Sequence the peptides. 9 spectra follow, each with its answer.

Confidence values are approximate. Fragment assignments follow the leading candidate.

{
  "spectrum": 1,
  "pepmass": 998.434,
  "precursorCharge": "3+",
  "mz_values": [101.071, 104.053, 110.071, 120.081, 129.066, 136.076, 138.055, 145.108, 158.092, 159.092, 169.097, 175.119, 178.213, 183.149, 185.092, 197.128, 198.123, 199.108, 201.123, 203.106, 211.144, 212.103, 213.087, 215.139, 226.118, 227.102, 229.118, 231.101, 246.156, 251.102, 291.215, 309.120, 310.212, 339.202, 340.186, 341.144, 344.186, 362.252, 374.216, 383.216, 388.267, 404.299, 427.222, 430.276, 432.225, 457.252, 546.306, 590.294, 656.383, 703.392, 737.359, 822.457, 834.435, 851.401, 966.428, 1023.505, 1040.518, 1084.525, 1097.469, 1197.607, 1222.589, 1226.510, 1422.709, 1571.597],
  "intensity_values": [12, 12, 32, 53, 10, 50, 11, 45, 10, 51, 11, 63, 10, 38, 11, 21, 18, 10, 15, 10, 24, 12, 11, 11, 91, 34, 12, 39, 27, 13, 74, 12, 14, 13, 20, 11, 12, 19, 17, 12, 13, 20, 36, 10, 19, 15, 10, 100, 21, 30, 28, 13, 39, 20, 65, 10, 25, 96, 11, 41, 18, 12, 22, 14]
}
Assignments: 590.294 b(4), 1084.525 y(9), 226.118 internal PQ, 966.428 b(7), 175.119 y(1), 120.081 immonium F, 159.092 immonium W, 136.076 immonium Y, 145.108 whole tag, 1197.607 y(10), 834.435 y(7), 703.392 y(6), 737.359 b(5), 246.156 b(1), 1422.709 y(12), 851.401 b(6), 198.123 internal PQ-28, 374.216 b(2), 201.123 internal IS, 457.252 b(3)-18, 1571.597 b(12), 339.202 internal PQI, 251.102 internal SY, 104.053 immonium M, 101.071 immonium Q, 1226.510 b(9), 1097.469 b(8), 213.087 internal DP, 341.144 internal DPQ, 185.092 internal DP-28, 158.092 y(1)-17
Rank 1: [+144.1021]-TQTDFNDMEDDDPQISYMISAWAR [99%]
Molecular formula: C125[13C]3H189N32[15N]O46S2 | Calculated mass: 2992.2977 Da | Organism: Mus musculus | Measured neutral mass: 2992.280 Da

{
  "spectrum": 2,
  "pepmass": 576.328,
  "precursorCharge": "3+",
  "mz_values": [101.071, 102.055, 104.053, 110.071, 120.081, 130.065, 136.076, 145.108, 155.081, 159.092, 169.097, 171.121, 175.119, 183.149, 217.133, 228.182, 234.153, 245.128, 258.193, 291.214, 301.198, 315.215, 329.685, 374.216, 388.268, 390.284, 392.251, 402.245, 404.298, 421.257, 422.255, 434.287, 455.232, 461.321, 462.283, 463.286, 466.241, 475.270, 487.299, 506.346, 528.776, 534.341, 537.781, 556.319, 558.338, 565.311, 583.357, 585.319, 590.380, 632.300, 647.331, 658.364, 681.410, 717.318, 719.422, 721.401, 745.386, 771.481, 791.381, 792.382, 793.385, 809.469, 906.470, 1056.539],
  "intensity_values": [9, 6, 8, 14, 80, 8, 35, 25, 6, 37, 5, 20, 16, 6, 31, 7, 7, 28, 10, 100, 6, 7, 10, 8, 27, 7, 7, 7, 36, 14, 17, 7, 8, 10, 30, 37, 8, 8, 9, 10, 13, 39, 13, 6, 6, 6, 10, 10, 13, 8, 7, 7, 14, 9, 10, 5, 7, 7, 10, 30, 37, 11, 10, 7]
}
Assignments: 291.214 y(1), 120.081 immonium F, 534.341 b(3), 159.092 immonium W, 404.298 y(2), 136.076 immonium Y, 145.108 whole tag, 681.410 b(4), 421.257 b(2), 590.380 y(3), 809.469 b(5), 506.346 a(3), 719.422 y(4), 258.193 b(1), 101.071 immonium Q, 102.055 immonium E
Rank 1: [+144.1021]-LYLFQAQEWLK[+144.1021] [99%]
Molecular formula: C79[13C]6H127N17[15N]2O19 | Calculated mass: 1725.9698 Da | Organism: Mus musculus | Measured neutral mass: 1725.962 Da

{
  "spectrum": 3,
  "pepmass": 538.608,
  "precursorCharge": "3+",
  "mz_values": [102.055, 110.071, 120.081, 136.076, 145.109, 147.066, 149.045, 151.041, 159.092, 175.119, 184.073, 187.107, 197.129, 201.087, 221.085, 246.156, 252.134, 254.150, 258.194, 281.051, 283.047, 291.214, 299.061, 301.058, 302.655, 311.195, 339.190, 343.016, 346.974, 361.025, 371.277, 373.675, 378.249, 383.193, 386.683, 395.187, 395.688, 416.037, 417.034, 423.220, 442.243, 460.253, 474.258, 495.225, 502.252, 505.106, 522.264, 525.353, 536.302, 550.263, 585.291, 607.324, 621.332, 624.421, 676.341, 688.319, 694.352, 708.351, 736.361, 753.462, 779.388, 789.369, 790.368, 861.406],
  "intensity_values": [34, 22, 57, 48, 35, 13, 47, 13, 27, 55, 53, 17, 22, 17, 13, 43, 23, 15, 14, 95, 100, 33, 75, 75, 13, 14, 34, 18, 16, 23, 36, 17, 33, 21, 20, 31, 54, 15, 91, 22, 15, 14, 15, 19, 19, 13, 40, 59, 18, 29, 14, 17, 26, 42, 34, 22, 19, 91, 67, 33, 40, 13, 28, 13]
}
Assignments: 708.351 b(5), 736.361 y(6), 120.081 immonium F, 175.119 y(1), 246.156 y(2), 779.388 b(6), 522.264 y(4), 145.109 whole tag, 102.055 immonium E, 621.332 y(5), 423.220 b(2), 536.302 b(3), 302.655 y(5)-17(2+)
Rank 1: [+144.1021]-MFLGDAVDVFEAR [99%]
Molecular formula: C70[13C]3H112N17[15N]O21S | Calculated mass: 1612.8041 Da | Measured neutral mass: 1612.802 Da

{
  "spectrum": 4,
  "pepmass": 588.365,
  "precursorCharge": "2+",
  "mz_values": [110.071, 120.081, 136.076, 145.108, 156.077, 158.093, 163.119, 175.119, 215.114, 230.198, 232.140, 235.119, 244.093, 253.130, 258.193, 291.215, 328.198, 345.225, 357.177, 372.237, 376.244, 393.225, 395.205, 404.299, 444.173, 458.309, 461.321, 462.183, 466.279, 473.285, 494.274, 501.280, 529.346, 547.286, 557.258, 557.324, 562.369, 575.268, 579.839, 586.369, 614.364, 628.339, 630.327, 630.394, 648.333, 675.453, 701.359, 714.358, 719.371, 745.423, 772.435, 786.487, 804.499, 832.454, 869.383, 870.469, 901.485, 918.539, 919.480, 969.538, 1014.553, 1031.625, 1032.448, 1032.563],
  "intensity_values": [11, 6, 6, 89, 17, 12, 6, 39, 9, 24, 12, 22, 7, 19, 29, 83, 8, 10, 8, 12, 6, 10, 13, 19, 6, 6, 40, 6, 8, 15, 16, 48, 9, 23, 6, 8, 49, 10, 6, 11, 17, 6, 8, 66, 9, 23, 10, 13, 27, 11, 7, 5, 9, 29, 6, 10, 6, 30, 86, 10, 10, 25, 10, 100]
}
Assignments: 145.108 whole tag, 291.215 y(1), 562.369 y(4), 501.280 b(3), 461.321 y(3), 918.539 y(7), 258.193 b(1), 230.198 a(1), 675.453 y(5), 404.299 y(2), 614.364 b(4), 473.285 a(3), 372.237 b(2), 586.369 a(4), 804.499 y(6), 357.177 internal NEL, 772.435 b(6), 786.487 y(6)-18
Rank 1: [+144.1021]-INELTGIK[+144.1021] [99%]
Molecular formula: C47[13C]6H94N12[15N]2O15 | Calculated mass: 1174.7165 Da | Organism: Mus musculus | Measured neutral mass: 1174.715 Da

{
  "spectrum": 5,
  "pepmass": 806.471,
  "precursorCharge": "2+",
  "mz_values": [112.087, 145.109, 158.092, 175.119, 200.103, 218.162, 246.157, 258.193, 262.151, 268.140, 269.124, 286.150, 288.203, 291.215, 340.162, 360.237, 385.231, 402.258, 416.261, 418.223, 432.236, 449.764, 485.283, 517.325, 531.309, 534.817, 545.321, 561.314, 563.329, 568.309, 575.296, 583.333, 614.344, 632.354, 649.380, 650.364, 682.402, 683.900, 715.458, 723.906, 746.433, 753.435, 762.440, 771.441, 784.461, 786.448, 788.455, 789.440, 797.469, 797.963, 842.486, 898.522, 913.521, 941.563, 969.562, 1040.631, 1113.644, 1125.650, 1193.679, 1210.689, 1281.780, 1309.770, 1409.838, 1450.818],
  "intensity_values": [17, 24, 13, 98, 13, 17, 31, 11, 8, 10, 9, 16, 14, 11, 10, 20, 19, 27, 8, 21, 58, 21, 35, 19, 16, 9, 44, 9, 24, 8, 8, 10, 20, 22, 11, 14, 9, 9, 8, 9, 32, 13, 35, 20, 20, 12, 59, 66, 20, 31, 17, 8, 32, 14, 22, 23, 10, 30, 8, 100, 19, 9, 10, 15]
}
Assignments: 1210.689 y(13), 175.119 y(1), 485.283 b(9)(2+), 913.521 y(10), 246.157 b(1), 797.963 parent-17(2+), 1125.650 b(11), 402.258 b(2), 145.109 whole tag, 563.329 b(11)(2+), 969.562 b(9), 449.764 b(8)(2+), 771.441 y(8), 797.469 parent-18(2+), 1281.780 a(13), 385.231 b(2)-17, 842.486 y(9), 112.087 immonium R-17, 218.162 a(1), 286.150 y(2)-17, 941.563 a(9), 753.435 b(6)-17, 158.092 y(1)-17, 200.103 internal AQ, 583.333 b(4)-17, 1113.644 y(12), 682.402 b(5)-17, 534.817 b(10)(2+), 1309.770 b(13), 683.900 y(14)(2+), 898.522 b(8)
Rank 1: [+144.1021]-TRPTVAAGAVGLAQR [99%]
Molecular formula: C66[13C]3H122N23[15N]O20 | Calculated mass: 1610.9338 Da | Organism: Mus musculus | Measured neutral mass: 1610.927 Da

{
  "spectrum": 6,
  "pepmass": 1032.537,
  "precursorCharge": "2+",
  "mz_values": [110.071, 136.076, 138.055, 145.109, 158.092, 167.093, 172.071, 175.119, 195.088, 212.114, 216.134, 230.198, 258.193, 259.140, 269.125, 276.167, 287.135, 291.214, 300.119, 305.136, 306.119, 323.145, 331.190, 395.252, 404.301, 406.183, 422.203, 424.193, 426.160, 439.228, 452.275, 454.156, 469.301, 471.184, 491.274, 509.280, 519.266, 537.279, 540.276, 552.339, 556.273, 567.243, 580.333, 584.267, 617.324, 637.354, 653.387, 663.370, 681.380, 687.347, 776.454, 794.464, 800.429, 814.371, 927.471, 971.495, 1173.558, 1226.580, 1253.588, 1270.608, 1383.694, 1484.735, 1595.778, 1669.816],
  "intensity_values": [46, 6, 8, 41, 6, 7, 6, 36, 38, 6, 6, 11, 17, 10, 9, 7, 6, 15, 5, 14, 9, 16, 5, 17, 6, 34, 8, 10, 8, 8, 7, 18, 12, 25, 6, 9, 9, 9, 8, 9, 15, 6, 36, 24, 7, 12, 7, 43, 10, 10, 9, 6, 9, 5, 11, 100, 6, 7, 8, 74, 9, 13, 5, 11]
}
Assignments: 971.495 y(8), 1270.608 y(11), 110.071 immonium H, 663.370 b(5)-18, 145.109 whole tag, 195.088 internal HG, 580.333 b(4), 175.119 y(1), 471.184 internal PSDGN, 584.267 internal PSDGNI, 395.252 b(2), 258.193 b(1), 323.145 internal HGQ, 1484.735 y(13), 230.198 a(1), 1669.816 y(15), 259.140 y(2)-17, 681.380 b(5), 424.193 internal HGQT, 687.347 y(5), 552.339 a(4), 269.125 internal GQT-18, 776.454 b(6)-18, 800.429 y(6), 1383.694 y(12), 1253.588 y(11)-17, 439.228 y(3), 422.203 y(3)-17, 540.276 y(4), 276.167 y(2), 167.093 internal HG-28, 452.275 b(3), 653.387 a(5), 794.464 b(6), 287.135 internal GQT, 158.092 y(1)-17, 172.071 internal GN, 1173.558 y(10), 136.076 immonium Y, 300.119 internal PSD, 1595.778 y(14)-17
Rank 1: [+144.1021]-IHGQTIPSDGNIFTYTR [99%]
Molecular formula: C89[13C]3H142N25[15N]O28 | Calculated mass: 2063.0558 Da | Organism: Mus musculus | Measured neutral mass: 2063.059 Da

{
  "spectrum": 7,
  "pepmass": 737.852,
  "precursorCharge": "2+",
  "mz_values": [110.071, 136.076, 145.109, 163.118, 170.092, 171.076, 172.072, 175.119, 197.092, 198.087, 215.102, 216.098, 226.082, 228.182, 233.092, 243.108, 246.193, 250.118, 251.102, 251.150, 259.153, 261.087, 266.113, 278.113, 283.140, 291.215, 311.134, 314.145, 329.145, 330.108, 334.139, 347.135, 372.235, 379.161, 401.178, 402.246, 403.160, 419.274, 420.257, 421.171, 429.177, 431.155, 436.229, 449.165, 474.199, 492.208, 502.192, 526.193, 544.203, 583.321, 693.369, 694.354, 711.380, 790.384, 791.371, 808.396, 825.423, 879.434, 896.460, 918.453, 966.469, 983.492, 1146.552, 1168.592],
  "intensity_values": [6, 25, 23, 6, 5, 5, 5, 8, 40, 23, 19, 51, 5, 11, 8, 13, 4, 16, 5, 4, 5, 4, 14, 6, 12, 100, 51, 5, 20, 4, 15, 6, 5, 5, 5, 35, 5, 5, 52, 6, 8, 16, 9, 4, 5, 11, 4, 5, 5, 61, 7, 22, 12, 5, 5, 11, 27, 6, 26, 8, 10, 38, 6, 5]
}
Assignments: 291.215 y(1), 583.321 y(3), 420.257 y(2), 216.098 internal TN, 311.134 b(3)-18, 197.092 b(2)-18, 983.492 y(7), 402.246 y(2)-18, 825.423 y(5), 896.460 y(6), 136.076 immonium Y, 145.109 whole tag, 198.087 internal TN-18, 694.354 y(4)-17, 329.145 b(3), 215.102 b(2), 250.118 internal NY-28, 243.108 internal NQ, 711.380 y(4), 808.396 y(5)-17, 492.208 b(4), 966.469 y(7)-17, 233.092 internal YS-18, 693.369 y(4)-18, 421.171 internal QYE, 879.434 y(6)-17, 278.113 internal NY, 1146.552 y(8), 474.199 b(4)-18, 403.160 internal QYE-18, 401.178 internal SANQ, 251.102 internal YS, 314.145 internal ANQ, 379.161 internal TNY
Rank 1: [+42.0106]-ATNYSANQYEK[+144.1021] [99%]
Molecular formula: C61[13C]3H95N16[15N]O23 | Calculated mass: 1473.6858 Da | Organism: Mus musculus | Measured neutral mass: 1473.689 Da

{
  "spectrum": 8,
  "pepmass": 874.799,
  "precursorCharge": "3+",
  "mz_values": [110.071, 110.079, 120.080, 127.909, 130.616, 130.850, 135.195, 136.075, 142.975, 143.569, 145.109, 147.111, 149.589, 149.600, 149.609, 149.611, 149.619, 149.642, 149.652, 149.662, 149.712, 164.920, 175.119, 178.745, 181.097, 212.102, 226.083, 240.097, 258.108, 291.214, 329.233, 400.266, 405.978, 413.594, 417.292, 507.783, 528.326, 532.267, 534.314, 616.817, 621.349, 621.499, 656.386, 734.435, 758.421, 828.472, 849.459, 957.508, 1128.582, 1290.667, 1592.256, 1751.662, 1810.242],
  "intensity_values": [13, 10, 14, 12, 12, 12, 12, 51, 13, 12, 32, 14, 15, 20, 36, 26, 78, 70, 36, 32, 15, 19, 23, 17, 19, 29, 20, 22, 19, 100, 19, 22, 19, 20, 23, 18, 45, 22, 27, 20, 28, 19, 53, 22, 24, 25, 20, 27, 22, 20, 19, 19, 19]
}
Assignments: 291.214 y(1), 656.386 b(5), 136.075 immonium Y, 528.326 b(4), 145.109 whole tag, 621.349 y(4), 957.508 b(8), 534.314 y(3), 828.472 b(7), 400.266 b(3), 734.435 y(5), 849.459 y(6), 329.233 b(2)
Rank 1: [+144.1021]-AIAQQTAEQVLAYNQDLSGWK[+144.1021] [99%]
Molecular formula: C111[13C]6H184N30[15N]2O36 | Calculated mass: 2621.3693 Da | Organism: Mus musculus | Measured neutral mass: 2621.375 Da

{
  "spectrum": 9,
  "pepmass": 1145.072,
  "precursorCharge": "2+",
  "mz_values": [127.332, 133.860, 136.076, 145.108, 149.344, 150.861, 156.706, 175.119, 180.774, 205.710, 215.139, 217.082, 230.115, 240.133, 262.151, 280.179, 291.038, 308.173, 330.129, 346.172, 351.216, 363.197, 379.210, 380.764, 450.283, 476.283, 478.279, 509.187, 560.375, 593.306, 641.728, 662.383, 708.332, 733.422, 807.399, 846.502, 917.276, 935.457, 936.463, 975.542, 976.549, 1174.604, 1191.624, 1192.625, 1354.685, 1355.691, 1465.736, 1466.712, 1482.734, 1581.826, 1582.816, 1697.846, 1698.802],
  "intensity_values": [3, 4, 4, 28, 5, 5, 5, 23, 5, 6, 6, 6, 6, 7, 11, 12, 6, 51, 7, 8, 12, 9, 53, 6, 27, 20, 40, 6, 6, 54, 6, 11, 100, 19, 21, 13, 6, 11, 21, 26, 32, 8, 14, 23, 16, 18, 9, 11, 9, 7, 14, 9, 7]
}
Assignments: 708.332 b(5), 593.306 b(4), 379.210 b(2), 308.173 b(1), 478.279 b(3), 145.108 whole tag, 450.283 a(3), 975.542 y(9), 175.119 y(1), 807.399 b(6), 476.283 y(4), 733.422 y(7), 1355.691 y(12) isotope, 1354.685 y(12), 1191.624 y(11), 846.502 y(8), 280.179 a(1), 351.216 a(2), 662.383 y(6), 262.151 y(2), 935.457 b(7), 363.197 y(3), 1482.734 y(13), 346.172 y(3)-17, 1174.604 y(11)-17, 330.129 internal VDD, 1581.826 y(14), 509.187 internal YTDE, 215.139 internal LT, 217.082 internal TD, 136.076 immonium Y
Rank 1: [+144.1021]-YAVDDVQYTDEIASVLTSR [99%]
Molecular formula: C97[13C]3H157N24[15N]O36 | Calculated mass: 2288.1294 Da | Organism: Mus musculus | Measured neutral mass: 2288.129 Da

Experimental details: The sample derives from Mus musculus. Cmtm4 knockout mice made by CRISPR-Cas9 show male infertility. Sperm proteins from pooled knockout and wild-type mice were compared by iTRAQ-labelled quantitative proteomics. Recorded for this sample: material: sperm; itraq mix: Cmtm4 knockout and wild type. The peptides result from digestion with trypsin. The mass spectrometer was Q Exactive.